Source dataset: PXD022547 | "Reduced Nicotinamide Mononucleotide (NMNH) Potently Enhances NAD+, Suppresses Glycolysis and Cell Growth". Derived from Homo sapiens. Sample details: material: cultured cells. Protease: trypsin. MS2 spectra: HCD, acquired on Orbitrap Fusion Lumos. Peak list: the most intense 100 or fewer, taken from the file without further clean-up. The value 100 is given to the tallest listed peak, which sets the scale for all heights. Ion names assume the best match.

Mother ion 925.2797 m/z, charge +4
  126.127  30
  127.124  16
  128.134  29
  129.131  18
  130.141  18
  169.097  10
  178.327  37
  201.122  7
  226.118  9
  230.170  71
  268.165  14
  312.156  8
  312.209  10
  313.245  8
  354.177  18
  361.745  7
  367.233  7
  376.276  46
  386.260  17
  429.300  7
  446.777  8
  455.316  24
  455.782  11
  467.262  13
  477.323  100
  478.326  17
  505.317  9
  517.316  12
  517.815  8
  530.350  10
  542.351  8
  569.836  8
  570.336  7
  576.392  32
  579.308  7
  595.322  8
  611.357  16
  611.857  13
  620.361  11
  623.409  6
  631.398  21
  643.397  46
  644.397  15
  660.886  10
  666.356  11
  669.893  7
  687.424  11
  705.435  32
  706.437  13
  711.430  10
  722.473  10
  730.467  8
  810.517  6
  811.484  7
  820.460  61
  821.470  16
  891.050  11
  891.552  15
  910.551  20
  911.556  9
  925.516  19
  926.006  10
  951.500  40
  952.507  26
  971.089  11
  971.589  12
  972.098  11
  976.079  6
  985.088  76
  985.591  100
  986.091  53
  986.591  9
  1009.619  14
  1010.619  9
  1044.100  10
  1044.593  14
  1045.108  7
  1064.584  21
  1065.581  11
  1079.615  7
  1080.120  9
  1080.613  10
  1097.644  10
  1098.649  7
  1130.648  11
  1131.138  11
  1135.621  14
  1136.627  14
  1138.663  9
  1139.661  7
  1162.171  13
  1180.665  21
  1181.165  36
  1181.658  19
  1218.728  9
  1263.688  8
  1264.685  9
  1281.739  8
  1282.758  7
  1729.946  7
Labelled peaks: y1 at 376.276 | y2 at 477.323 | y3 at 576.392 | y4 at 705.435 | y5 at 820.460 | y6 at 951.500 | y7 at 1064.584 | y8 at 1135.621 | y9 at 1263.688 | y13 at 1729.946 | y14²⁺ at 1044.100 | y15²⁺ at 1079.615 | y17²⁺ at 1180.665 | b4 at 643.397 | b6 at 811.484 | b7 at 910.551 | b7²⁺ at 455.782 | b8 at 1009.619 | b8²⁺ at 505.317 | b9 at 1138.663 | b9²⁺ at 569.836 | b10²⁺ at 620.361 | b11²⁺ at 669.893 | b15²⁺ at 985.088 | b17²⁺ at 1097.644 | y4-H2O at 687.424 | b7-H2O²⁺ at 446.777 | b10-H2O²⁺ at 611.357 | b11-H2O²⁺ at 660.886 | b15-H2O²⁺ at 976.079 | internal PA at 169.097 | internal TV at 201.122 | internal PQ at 226.118 | internal PAV at 268.165 | internal PQQ at 354.177 | internal PAVV at 367.233 | internal AK[TMT6plex] at 429.300 | internal PK[TMT6plex] at 455.316 | internal PQQI at 467.262 | internal TAK[TMT6plex] at 530.350 | internal SPK[TMT6plex] at 542.351 | internal PQQIQ at 595.322 | internal PK[TMT6plex]PA at 623.409 | internal TTAK[TMT6plex] at 631.398 | internal PQQIQA at 666.356 | internal K[TMT6plex]PQQ at 711.430 | internal PK[TMT6plex]PAV at 722.473 | whole tag at 230.170 | reporter at 126.127 | reporter at 127.124 | reporter at 128.134 | reporter at 129.131 | reporter at 130.141 | y2 iso1 at 478.326 | b9²⁺ iso1 at 570.336 | b10-H2O²⁺ iso1 at 611.857 | b4 iso1 at 644.397 | y4 iso1 at 706.437 | y5 iso1 at 821.470 | b7 iso1 at 911.556 | y6 iso1 at 952.507 | b15²⁺ iso1 at 985.591 | b15²⁺ iso2 at 986.091 | b15²⁺ iso3 at 986.591 | b8 iso1 at 1010.619 | y14²⁺ iso1 at 1044.593 | y7 iso1 at 1065.581 | y15²⁺ iso1 at 1080.120 | y15²⁺ iso2 at 1080.613 | y8 iso1 at 1136.627 | b9 iso1 at 1139.661 | y17²⁺ iso1 at 1181.165 | y17²⁺ iso2 at 1181.658 | y9 iso1 at 1264.685
Candidate peptides: {"TSPK[TMT6plex]PAVVETVTTAK[TMT6plex]PQQIQALMDEVTK[TMT6plex]": "99%"}
Molecular formula: C155[13C]12H284N37[15N]3O50S
Intensity explained: 84%
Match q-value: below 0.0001
Protein's organism: Homo sapiens